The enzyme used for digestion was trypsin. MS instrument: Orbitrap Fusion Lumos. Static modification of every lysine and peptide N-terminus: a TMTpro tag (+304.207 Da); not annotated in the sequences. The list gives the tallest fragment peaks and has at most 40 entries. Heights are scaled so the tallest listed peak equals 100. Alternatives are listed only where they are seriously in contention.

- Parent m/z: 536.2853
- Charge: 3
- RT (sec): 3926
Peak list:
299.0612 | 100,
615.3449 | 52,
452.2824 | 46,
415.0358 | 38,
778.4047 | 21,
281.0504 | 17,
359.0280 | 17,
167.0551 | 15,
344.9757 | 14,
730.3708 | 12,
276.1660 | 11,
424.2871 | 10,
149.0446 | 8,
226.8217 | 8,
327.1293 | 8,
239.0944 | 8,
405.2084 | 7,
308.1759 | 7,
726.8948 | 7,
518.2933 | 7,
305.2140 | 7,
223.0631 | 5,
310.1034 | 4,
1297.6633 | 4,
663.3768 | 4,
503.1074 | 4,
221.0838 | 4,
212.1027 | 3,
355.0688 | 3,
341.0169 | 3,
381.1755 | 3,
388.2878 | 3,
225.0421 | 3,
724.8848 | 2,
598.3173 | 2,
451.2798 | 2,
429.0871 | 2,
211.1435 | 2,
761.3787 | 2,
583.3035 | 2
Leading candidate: FPNDVDPIETR
Reliability: 99%
Modified residues: only the fixed ones | Formula: C65[13C]7H112N16[15N]2O23 | Calculated mass: 1605.8323 Da | Precursor error: +1.1 ppm | Matched intensity: 41% | Backbone bonds with an ion: 8 of 10 | Precursor neutral mass: 1605.834 Da | Residues the ladder does not order: P2-N3, T10-R11
Peaks accounted for:
276.1660	y2
305.2140	whole tag
308.1759	y5++
327.1293	int PND
405.2084	y3
424.2871	a1
452.2824	b1
518.2933	y4
598.3173	y5-NH3
615.3449	y5
663.3768	b3
730.3708	y6
761.3787	b4-NH3
778.4047	b4